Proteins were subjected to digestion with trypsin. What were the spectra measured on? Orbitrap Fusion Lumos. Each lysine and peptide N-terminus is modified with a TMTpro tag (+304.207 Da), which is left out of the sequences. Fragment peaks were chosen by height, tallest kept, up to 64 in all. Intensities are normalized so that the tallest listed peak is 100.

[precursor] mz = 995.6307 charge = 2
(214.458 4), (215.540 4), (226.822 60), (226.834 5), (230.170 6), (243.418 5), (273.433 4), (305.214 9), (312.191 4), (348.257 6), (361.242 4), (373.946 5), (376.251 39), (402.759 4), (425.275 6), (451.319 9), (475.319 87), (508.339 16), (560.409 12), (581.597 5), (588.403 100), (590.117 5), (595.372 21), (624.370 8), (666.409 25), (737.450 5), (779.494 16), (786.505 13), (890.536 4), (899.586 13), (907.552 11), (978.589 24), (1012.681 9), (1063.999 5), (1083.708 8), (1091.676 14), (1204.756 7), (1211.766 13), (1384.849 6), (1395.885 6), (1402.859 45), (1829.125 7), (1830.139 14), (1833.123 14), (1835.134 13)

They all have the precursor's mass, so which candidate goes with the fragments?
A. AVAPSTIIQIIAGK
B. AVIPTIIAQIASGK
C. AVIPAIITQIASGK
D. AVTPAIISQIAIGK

B

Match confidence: firm
Peak identities: [(305.21, "cleaved tag"), (312.19, "IPT internal"), (348.26, "a1"), (376.25, "b1"), (425.28, "IPTI internal"), (451.32, "y1"), (475.32, "b2"), (508.34, "y2"), (560.41, "a3"), (588.40, "b3"), (595.37, "y3"), (624.37, "PTIIAQ internal"), (666.41, "y4"), (779.49, "y5"), (786.51, "b5"), (899.59, "b6"), (907.55, "y6"), (978.59, "y7"), (1083.71, "b8"), (1091.68, "y8"), (1204.76, "y9"), (1211.77, "b9"), (1384.85, "y11-H2O"), (1395.89, "b11"), (1402.86, "y11")]